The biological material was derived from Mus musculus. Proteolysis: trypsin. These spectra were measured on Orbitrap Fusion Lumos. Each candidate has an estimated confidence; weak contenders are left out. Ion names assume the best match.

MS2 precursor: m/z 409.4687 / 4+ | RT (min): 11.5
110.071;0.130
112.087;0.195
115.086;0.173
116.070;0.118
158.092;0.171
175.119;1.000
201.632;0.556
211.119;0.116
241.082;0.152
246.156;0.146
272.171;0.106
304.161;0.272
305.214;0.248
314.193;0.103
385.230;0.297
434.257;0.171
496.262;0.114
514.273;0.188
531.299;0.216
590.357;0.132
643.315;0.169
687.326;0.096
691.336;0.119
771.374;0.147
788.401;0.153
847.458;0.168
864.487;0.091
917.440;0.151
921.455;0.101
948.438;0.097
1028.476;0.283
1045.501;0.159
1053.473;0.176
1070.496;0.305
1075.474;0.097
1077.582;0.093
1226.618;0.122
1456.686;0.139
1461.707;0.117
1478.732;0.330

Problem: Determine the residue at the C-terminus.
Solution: It is arginine (R).

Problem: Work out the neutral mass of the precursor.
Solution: The m/z less the proton mass (1.00728), all multiplied by 4, is 1633.846 Da.

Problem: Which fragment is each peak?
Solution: 112.09 = immonium R-NH3, 158.09 = y(1)-NH3, 175.12 = y(1), 201.63 = y(3)^2+, 305.21 = whole tag, 314.19 = y(2)-NH3, 385.23 = y(3)-NH3, 434.26 = b(1), 514.27 = y(4)-NH3, 531.30 = y(4), 590.36 = b(2), 643.32 = y(5)-NH3, 771.37 = y(6)-NH3, 788.40 = y(6), 847.46 = b(4), 917.44 = y(7), 1028.48 = y(8)-NH3, 1045.50 = y(8)

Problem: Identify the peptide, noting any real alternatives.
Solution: [TMTpro]-ERQEQEEARR [99%]

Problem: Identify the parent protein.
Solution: Src substrate cortactin (Cttn, Q60598), residues 380 to 389.

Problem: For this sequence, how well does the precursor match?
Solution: Error 0.0 ppm vs. calculated m/z 409.4687.